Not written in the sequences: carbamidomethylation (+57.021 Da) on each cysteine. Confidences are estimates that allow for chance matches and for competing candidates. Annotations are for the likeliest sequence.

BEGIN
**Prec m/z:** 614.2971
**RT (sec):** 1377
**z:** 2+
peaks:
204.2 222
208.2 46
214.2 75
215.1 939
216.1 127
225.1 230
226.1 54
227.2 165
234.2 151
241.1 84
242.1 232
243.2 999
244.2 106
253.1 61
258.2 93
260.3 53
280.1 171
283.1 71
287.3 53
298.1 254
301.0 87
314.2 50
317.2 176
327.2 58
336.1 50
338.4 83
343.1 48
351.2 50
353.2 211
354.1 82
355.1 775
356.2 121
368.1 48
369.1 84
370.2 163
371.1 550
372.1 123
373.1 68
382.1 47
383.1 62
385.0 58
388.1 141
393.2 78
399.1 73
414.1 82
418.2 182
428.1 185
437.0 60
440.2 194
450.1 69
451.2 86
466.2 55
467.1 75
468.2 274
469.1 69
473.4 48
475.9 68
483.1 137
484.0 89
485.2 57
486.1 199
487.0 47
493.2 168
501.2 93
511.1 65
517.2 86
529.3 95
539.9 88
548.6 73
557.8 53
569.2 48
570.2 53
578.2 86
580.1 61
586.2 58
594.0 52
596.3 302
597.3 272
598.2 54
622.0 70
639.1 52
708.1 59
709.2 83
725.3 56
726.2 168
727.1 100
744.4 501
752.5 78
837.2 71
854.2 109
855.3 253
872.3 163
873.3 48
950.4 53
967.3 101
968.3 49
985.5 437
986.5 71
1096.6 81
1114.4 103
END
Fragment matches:
ion	m/z
b2	241.1
y2-H2O	242.1
y2-NH3	243.2
y2	260.3
y3-H2O	355.1
b4-H2O	466.2
b4-NH3	467.1
y4	501.2
b6-H2O	709.2
y6	744.4
b7-H2O	837.2
b7	855.3
y7	872.3
y7 iso1	873.3
b8-H2O	950.4
Possible identities:
#1 [-17.0265]-QEDQQDQLLK [high, 99%]
Molecular formula: C51H82N14O21
Bonds covered: 6 of 9
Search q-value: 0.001
Protein: Uncharacterized protein YtxE (ytxE, P39064)
Organism: Bacillus subtilis
Order taken from the database: Q1-E2, Q5-D6, L9-K10

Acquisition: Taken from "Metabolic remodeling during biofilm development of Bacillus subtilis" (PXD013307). The sample under study is from Bacillus subtilis subsp. subtilis NCIB 3610 = ATCC 6051 = DSM 10. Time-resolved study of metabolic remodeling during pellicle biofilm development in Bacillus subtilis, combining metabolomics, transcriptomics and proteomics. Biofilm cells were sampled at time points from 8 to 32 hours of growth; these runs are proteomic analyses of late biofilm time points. Peptides were produced with trypsin as the protease. Spectra were acquired by HCD fragmentation. Fragment m/z values are accurate only to about 0.5.